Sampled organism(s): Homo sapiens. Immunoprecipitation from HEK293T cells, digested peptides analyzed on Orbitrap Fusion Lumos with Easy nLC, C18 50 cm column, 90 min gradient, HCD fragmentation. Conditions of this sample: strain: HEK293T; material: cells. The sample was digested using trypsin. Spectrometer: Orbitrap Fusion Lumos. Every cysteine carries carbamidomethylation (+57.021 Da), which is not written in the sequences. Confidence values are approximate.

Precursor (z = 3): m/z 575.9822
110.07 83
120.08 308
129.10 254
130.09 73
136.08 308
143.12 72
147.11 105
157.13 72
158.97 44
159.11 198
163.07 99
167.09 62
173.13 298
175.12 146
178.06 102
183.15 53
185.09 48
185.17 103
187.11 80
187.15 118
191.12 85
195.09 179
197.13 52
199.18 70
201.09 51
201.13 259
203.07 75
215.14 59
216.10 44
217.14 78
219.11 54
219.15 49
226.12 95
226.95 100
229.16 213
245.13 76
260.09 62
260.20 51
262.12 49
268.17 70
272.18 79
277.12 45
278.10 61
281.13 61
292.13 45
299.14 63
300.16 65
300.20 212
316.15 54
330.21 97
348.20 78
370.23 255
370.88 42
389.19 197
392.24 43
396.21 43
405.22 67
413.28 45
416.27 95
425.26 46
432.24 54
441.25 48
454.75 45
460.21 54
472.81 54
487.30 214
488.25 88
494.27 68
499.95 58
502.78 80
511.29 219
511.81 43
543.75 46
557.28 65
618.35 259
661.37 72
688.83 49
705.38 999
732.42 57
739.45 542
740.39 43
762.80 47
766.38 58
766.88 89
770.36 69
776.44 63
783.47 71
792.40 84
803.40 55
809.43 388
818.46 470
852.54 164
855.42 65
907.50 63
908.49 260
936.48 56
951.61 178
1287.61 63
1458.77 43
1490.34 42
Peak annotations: [(175.12, "y1 +R"), (416.27, "y3 +QL"), (487.30, "y4 +A"), (618.35, "y5 +M"), (705.38, "y6 +S"), (818.46, "y7 +L"), (511.29, "b5"), (348.20, "b7 2+ +PS"), (809.43, "b8 +N"), (405.22, "b8 2+"), (908.49, "b9 +V"), (454.75, "b9 2+"), (226.12, "b2-H2O"), (494.27, "b5-NH3"), (792.40, "b8-NH3"), (396.21, "b8-H2O 2+"), (502.78, "b10-NH3 2+"), (268.17, "internal-PVA"), (281.13, "internal-PSN-H2O"), (299.14, "internal-PSN"), (300.20, "internal-VLS")]
Proposed peptides:
  DKPVAPSNVLSMAQLR | secure
Chemical formula: C74H128N22O23S
Error: +0.2 ppm
Backbone bonds with an ion: 9 of 15
Organism: Homo sapiens
Observed mass: 1724.925 Da
Stretches of unproven order: D1-A5, P6-S7, Q14-L15